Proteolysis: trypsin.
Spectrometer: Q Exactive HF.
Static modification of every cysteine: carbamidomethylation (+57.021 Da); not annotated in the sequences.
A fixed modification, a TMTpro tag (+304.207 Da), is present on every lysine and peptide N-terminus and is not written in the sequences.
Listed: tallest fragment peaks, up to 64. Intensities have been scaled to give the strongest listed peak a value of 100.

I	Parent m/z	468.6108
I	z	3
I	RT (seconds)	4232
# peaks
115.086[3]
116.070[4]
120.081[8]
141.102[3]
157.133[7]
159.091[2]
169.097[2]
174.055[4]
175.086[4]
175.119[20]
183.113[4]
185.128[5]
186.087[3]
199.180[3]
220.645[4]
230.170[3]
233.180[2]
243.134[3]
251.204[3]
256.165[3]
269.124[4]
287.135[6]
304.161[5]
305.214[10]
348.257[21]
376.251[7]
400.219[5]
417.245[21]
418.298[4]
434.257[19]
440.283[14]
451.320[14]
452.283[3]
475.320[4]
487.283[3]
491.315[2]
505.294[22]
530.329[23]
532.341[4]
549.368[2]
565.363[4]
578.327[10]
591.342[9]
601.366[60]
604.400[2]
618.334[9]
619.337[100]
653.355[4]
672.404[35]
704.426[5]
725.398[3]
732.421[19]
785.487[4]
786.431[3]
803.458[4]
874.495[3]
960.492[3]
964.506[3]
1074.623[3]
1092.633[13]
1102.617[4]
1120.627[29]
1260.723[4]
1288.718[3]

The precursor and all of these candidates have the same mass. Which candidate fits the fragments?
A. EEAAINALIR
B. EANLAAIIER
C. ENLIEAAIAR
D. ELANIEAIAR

B
How many b and y ions match? 2 for A, 13 for B, 2 for C and 5 for D.

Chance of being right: 0.99
Matched peaks:
157.133  internal-LA-CO
175.119  y1
185.128  internal-LA
186.087  internal-AN
243.134  internal-IE
256.165  internal-LAA
287.135  y2-NH3
304.161  y2
305.214  whole tag
400.219  y3-NH3
417.245  y3
434.257  b1
487.283  b2-H2O
505.294  b2
530.329  y4
591.342  a3
601.366  y5
619.337  b3
672.404  y6
704.426  a4
732.421  b4
785.487  y7
786.431  b5-NH3
803.458  b5
874.495  b6